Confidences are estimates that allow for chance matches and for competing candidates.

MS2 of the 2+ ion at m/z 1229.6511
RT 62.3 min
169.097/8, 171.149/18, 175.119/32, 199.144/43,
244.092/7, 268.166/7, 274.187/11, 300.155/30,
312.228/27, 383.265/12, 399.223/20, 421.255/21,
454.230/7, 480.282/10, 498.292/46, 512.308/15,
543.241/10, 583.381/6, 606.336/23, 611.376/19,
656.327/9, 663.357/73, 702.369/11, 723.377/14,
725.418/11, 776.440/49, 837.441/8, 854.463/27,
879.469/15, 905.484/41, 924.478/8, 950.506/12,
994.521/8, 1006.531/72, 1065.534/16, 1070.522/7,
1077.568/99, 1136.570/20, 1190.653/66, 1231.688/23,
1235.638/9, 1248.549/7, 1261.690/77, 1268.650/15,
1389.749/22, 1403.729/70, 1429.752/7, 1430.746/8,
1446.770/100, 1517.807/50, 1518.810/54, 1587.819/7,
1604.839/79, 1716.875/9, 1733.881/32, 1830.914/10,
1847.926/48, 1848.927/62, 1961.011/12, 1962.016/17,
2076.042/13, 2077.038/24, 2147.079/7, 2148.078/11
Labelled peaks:
mz,ion
175.12,y1 +R
274.19,y2 +V
421.26,y3 +F
606.34,y5 +GQ
663.36,y6 +G
776.44,y7 +L
905.48,y8 +E
1006.53,y9 +T
1077.57,y10 +A
1190.65,y11 +L
1261.69,y12 +A
1389.75,y13 +Q
1446.77,y14 +G
1517.81,y15 +A
1604.84,y16 +S
1733.88,y17 +E
1847.93,y18 +N
1961.01,y19 +L
2076.04,y20 +D
2147.08,y21 +A
199.14,b2 +VV
312.23,b3 +I
383.27,b4 +A
498.29,b5 +D
611.38,b6 +L
725.42,b7 +N
854.46,b8 +E
1268.65,b13
1429.75,y14-NH3
1587.82,y16-NH3
1830.91,y18-NH3
1065.53,y21-NH3 2+
480.28,b5-H2O
837.44,b8-NH3
994.52,b10-H2O
171.15,a2
583.38,a6
244.09,int(NE)
300.16,int(IAD)
399.22,int(VIAD)
1430.75,y14-NH3 M+1
1518.81,y15 M+1
1848.93,y18 M+1
1962.02,y19 M+1
2077.04,y20 M+1
2148.08,y21 M+1
Proposed sequence: VVIADLNESAGQALATELGGQFVR
Conf.: 99%
Modified residues: none
Formula: C107H176N30O36
Bond coverage: 21 of 23
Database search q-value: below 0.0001
Neutral mass: 2457.288 Da
Residues the ladder does not order: G20-Q21

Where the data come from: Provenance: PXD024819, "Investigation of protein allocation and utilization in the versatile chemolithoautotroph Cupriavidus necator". Species of origin: Cupriavidus necator H16. Conditions of this sample: strain: H16 (DSM 428); genome: GCA_000009285.2; material: whole cells; setting: chemostat steady state; medium: minimal medium, ammonium limitation (fructose carbon source); dilution rate: 0.20 per hour. Digest: trypsin. For these measurements the instrument was Q Exactive HF and fragmentation was done by HCD.